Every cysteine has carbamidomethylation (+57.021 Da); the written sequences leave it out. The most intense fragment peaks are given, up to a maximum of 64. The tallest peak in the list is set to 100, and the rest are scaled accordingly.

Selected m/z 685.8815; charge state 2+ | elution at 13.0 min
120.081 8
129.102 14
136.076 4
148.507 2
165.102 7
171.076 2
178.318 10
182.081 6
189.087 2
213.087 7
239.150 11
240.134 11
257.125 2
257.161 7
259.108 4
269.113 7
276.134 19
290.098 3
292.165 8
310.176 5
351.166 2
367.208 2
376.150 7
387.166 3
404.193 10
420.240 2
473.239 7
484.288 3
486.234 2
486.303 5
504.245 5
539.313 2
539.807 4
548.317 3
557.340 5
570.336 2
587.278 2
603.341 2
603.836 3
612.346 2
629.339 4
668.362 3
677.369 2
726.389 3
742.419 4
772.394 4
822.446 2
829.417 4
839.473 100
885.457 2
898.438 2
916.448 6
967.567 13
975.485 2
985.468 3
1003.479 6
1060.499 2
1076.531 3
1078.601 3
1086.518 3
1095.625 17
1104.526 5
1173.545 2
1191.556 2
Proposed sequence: FQQKPGQAPRTL [99%]
Formula: C61H99N19O17; Error: +1.3 ppm; Explained intensity: 56%; Cleavages seen: 7 of 11; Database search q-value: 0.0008; Protein match: Immunoglobulin lambda variable 7-46 (IGLV7-46, A0A075B6I9); Protein positions: 57-68
Matched peaks:
120.081 8 Imm-F
129.102 14 ?
136.076 4 ?
148.507 2 ?
165.102 7 ?
171.076 2 ?
178.318 10 ?
182.081 6 ?
189.087 2 ?
213.087 7 ?
239.150 11 ?
240.134 11 ?
257.125 2 int QQ
257.161 7 int QK
259.108 4 b(2)-NH3
269.113 7 ?
276.134 19 b(2)
290.098 3 ?
292.165 8 ?
310.176 5 ?
351.166 2 ?
367.208 2 ?
376.150 7 ?
387.166 3 b(3)-NH3
404.193 10 b(3)
420.240 2 y(8)^2
473.239 7 ?
484.288 3 y(9)^2
486.234 2 ?
486.303 5 y(4)
504.245 5 ?
539.313 2 y(10)-H2O^2
539.807 4 y(10)-NH3^2
548.317 3 y(10)^2
557.340 5 y(5)
570.336 2 ?
587.278 2 ?
603.341 2 y(11)-H2O^2
603.836 3 y(11)-NH3^2
612.346 2 y(11)^2
629.339 4 b(5)
668.362 3 ?
677.369 2 parent-NH3^2
726.389 3 ?
742.419 4 y(7)
772.394 4 ?
822.446 2 y(8)-NH3
829.417 4 ?
839.473 100 y(8)
885.457 2 b(8)
898.438 2 ?
916.448 6 ?
967.567 13 y(9)
975.485 2 ?
985.468 3 ?
1003.479 6 ?
1060.499 2 ?
1076.531 3 ?
1078.601 3 y(10)-NH3
1086.518 3 ?
1095.625 17 y(10)
1104.526 5 ?
1173.545 2 ?
1191.556 2 ?
Likely interfering peptide: VSRINSDGSSTSY [z=2] - y(1) (182.081), y(2) (269.113), b(5) (570.336), b(7) (772.394), b(8) (829.417), b(9) (916.448), b(10) (1003.479), b(11) (1104.526), b(12) (1191.556)

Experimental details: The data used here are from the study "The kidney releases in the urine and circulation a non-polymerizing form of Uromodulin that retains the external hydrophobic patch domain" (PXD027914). The sample was taken from Homo sapiens. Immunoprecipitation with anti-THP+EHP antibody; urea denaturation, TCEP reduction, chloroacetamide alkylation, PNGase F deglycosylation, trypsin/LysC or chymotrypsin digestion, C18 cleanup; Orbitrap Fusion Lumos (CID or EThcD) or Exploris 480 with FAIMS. Experimental condition: method: Orbitrap Fusion Lumos, chymotrypsin digest, EThcD. enzyme=chymotrypsin. Ions fragmented via HCD.